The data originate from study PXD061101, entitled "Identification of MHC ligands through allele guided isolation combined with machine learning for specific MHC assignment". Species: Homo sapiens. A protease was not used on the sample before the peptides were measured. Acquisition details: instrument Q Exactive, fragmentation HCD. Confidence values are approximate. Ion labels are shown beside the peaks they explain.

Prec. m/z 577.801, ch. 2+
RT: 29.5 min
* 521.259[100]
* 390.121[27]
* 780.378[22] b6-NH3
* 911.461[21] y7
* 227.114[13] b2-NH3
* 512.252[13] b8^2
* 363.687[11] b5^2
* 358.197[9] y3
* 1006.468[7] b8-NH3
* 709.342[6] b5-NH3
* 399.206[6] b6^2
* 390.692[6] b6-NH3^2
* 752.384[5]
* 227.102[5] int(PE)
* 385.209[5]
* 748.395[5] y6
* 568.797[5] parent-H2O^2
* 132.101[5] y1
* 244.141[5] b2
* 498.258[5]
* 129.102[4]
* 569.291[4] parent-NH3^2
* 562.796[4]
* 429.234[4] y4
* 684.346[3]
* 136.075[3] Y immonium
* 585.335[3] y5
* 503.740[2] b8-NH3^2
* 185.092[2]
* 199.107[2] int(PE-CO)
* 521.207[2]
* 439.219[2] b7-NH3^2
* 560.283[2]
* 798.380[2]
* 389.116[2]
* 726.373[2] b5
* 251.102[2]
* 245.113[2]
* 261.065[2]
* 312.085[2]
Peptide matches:
1) SRYYRAPEI (confidence 0.50)
2) SRYYRAPEL (confidence 0.50)